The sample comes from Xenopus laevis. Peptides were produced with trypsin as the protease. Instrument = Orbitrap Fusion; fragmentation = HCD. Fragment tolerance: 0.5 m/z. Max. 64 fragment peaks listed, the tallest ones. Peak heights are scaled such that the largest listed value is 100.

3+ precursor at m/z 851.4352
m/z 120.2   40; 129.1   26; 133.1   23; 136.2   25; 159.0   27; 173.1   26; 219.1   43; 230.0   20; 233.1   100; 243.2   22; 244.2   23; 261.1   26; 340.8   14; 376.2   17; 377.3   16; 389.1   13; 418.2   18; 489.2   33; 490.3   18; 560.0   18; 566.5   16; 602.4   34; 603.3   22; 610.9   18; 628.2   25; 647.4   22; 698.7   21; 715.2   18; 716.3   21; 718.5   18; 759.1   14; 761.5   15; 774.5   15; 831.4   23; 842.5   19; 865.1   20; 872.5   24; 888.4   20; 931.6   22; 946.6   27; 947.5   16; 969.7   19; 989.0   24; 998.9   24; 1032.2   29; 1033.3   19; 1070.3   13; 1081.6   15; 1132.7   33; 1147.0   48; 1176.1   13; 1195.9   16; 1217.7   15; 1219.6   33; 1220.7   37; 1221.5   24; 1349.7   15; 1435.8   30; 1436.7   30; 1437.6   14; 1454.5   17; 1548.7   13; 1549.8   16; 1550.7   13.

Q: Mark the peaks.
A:
mz,ion
233.1,a_2
1147.0,y_21++
120.2,imm. F
1219.6,y_11
1132.7,y_10
489.2,y_4
1436.7,y_13 isotope
1435.8,y_13
1032.2,y_19++
946.6,y_9
159.0,imm. W
261.1,b_2
989.0,y_18++
831.4,y_8
931.6,y_17++
647.4,y_6
243.2,b_2-H2O
865.1,y_16-H2O++
718.5,y_13++
376.2,y_3
947.5,y_9 isotope
1549.8,y_14 isotope
1548.7,y_14

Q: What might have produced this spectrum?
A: LFNDSNDVVLSESWDALSAITKK (prob. 99%)

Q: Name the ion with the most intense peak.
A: m/z 233.1 corresponds to a_2, i.e. the first 2 residues (LF), charge 1+, minus CO.

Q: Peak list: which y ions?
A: y3, y4, y6, y8, y9, y10, y11, y13, y14, y17, y18, y19 and y21.

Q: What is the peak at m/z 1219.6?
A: m/z 1219.6 = y_11; the last 11 residues (SWDALSAITKK), charge 1+.

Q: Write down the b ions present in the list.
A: b2.